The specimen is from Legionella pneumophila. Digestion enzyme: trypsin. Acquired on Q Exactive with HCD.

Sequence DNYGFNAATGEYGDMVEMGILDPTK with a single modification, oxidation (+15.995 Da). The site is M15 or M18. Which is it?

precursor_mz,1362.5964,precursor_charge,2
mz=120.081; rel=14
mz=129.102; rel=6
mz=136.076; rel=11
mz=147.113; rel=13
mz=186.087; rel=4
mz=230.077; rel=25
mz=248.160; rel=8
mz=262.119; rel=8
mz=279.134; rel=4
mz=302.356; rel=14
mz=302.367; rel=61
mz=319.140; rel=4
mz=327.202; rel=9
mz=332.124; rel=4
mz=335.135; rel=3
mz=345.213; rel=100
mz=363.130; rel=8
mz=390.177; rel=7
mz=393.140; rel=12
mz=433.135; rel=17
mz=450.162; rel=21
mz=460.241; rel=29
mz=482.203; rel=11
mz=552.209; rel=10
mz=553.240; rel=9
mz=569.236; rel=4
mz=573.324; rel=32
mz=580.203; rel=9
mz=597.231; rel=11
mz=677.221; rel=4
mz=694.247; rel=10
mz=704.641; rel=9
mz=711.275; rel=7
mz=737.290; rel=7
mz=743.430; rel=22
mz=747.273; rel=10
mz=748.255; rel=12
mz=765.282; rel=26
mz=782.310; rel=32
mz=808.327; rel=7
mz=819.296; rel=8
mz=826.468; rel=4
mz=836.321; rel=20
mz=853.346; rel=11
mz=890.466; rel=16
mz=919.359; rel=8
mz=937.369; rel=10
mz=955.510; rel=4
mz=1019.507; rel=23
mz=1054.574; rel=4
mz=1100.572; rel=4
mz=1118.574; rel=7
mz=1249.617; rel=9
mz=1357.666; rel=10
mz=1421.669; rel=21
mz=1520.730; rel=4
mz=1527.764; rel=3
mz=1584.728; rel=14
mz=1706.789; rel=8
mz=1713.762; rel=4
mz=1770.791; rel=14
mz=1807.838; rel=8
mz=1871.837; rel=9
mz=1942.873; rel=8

The residue carrying it is M18: DNYGFNAATGEYGDMVEM[+15.9949]GILDPTK. The evidence from y8 at 890.466, y9 at 1019.507 and y10 at 1118.574 fits M18 and not M15.

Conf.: 99%
Interpreted peaks: 120.081 = imm F, 129.102 = y1-H2O, 136.076 = imm Y, 147.113 = y1, 186.087 = int. NA, 230.077 = b2, 248.160 = y2, 262.119 = int. FN, 319.140 = int. GFN, 327.202 = y3-H2O, 335.135 = int. NYG, 345.213 = y3, 390.177 = int. GFNA, 393.140 = b3, 433.135 = b4-NH3, 450.162 = b4, 460.241 = y4, 482.203 = int. NYGF, 569.236 = a5, 573.324 = y5, 580.203 = b5-NH3, 597.231 = b5, 694.247 = b6-NH3, 711.275 = b6, 743.430 = y7, 765.282 = b7-NH3, 782.310 = b7, 826.468 = y8-CH4SO, 836.321 = b8-NH3, 853.346 = b8, 890.466 = y8, 937.369 = b9-NH3, 955.510 = y9-CH4SO, 1019.507 = y9, 1054.574 = y10-CH4SO, 1100.572 = y10-H2O, 1118.574 = y10, 1249.617 = y11, 1357.666 = y13-CH4SO, 1421.669 = y13, 1520.730 = y14-CH4SO, 1584.728 = y14, 1706.789 = y16-CH4SO, 1713.762 = y15, 1770.791 = y16, 1807.838 = y17-CH4SO, 1871.837 = y17, 1942.873 = y18